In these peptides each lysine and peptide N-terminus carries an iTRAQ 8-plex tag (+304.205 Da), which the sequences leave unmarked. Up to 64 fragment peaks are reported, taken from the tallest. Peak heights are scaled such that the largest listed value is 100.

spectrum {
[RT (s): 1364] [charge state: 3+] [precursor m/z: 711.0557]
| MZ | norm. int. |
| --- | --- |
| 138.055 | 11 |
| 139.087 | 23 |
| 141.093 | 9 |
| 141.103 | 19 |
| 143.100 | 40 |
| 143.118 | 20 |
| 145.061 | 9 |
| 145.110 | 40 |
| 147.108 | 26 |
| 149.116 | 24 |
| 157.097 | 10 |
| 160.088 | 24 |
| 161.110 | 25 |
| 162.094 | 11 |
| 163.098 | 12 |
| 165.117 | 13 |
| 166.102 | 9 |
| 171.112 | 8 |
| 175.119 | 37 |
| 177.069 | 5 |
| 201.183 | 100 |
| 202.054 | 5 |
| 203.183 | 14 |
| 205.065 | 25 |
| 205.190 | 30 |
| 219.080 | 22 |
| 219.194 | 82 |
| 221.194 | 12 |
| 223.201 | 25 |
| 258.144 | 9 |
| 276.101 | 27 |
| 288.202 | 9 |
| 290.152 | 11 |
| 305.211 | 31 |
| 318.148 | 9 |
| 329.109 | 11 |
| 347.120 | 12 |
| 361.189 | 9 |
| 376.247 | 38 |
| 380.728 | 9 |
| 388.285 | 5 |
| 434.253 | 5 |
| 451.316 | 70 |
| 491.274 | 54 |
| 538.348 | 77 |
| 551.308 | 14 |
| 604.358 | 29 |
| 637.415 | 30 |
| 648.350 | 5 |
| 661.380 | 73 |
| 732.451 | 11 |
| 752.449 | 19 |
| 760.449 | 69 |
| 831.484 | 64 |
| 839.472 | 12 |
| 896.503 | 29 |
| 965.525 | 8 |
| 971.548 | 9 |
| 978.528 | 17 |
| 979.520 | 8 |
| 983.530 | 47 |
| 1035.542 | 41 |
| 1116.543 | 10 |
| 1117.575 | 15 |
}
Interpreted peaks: [(451.32, "y1 +K"), (538.35, "y2 +S"), (637.42, "y3 +V"), (752.45, "y4 +D"), (839.47, "y5 +S"), (896.50, "y6 +G"), (983.53, "y7 +S"), (376.25, "b1 +A"), (491.27, "b2 +D"), (604.36, "b3 +I"), (661.38, "b4 +G"), (760.45, "b5 +V"), (831.48, "b6 +A"), (978.53, "b7 +M(+15.99)"), (1035.54, "b8 +G"), (965.53, "y7-18"), (971.55, "b8-64"), (732.45, "a5"), (143.12, "int. IG-28"), (145.06, "int. SG"), (157.10, "int. GV"), (171.11, "int. IG"), (177.07, "int. M(+15.99)G-28"), (205.07, "int. M(+15.99)G"), (219.08, "int. AM(+15.99)"), (258.14, "int. GIS"), (276.10, "int. AM(+15.99)G"), (318.15, "int. VAM(+15.99)"), (347.12, "int. SGSD"), (305.21, "whole tag")]
Ranked matches:
* ADIGVAM(+15.99)GISGSDVSK [very high]
PTMs: oxidation on M7
Chemical formula: C76[13C]14H155N23[15N]2O31S
Precursor mass error: +0.0 ppm
Share of listed intensity explained: 56%
Backbone bonds with an ion: 15 of 15
Measured neutral mass: 2130.145 Da

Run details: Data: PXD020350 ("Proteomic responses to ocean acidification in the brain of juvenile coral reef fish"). Sampled organism(s): Acanthochromis polyacanthus. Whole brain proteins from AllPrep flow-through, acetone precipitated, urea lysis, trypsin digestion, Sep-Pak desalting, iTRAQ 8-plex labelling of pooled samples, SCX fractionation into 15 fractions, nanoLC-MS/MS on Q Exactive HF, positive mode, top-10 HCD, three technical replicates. Experimental condition: material: whole brain; time: juvenile, 5 weeks old; extract: protein, tryptic peptides, SCX fractionated; mixed channels: control and elevated CO2 (short-term, long-term, inter-generational) for sensitive and tolerant parental phenotypes. Digestion protease: trypsin. Measurements were performed with Q Exactive HF as the instrument.